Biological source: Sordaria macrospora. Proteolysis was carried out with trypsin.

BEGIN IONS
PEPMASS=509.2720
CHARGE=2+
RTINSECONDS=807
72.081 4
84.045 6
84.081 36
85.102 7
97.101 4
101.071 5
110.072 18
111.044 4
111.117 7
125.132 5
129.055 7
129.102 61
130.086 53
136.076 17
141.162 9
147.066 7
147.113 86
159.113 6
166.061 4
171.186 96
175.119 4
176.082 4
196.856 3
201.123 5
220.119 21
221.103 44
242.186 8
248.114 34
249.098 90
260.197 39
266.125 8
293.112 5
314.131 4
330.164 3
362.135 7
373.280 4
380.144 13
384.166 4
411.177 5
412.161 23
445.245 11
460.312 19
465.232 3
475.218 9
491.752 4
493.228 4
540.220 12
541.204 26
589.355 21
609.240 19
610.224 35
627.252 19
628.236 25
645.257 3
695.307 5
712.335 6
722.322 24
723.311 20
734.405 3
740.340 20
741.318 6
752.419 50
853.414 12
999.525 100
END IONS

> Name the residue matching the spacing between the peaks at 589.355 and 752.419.
Gap 163.064: tyrosine (Y), residue mass 163.063.

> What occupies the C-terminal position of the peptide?
Lysine, i.e. K.

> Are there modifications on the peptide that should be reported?
None.

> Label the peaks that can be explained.
* 147.113 = y(1) +K
* 260.197 = y(2) +L
* 373.280 = y(3) +I
* 460.312 = y(4) +S
* 589.355 = y(5) +E
* 752.419 = y(6) +Y
* 445.245 = y(7)++ +H
* 266.125 = b(2) +QH
* 645.257 = b(5) +YES
* 129.102 = y(1)-H2O
* 130.086 = y(1)-NH3
* 242.186 = y(2)-H2O
* 734.405 = y(6)-H2O
* 248.114 = b(2)-H2O
* 249.098 = b(2)-NH3
* 411.177 = b(3)-H2O
* 412.161 = b(3)-NH3
* 540.220 = b(4)-H2O
* 541.204 = b(4)-NH3
* 627.252 = b(5)-H2O
* 628.236 = b(5)-NH3
* 314.131 = b(5)-H2O++
* 740.340 = b(6)-H2O
* 741.318 = b(6)-NH3
* 853.414 = b(7)-H2O
* 101.071 = a(1)
* 201.123 = internal SI
* 293.112 = internal YE
* 330.164 = internal ESI
* 362.135 = internal YES-H2O
* 380.144 = internal YES
* 493.228 = internal YESI
* 84.045 = immonium E-H2O
* 84.081 = immonium K-NH3
* 110.072 = immonium H
* 136.076 = immonium Y

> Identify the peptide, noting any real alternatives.
QHYESILK
Confidence in the match: near certain

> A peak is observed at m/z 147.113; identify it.
That peak, m/z 147.113, is y(1): the last residue (K), charge 1+.

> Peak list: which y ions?
y1, y2, y3, y4, y5, y6 and y7.

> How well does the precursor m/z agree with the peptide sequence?
Error in ppm: +0.3 (calculated m/z 509.2718).

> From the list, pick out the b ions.
b2 and b5.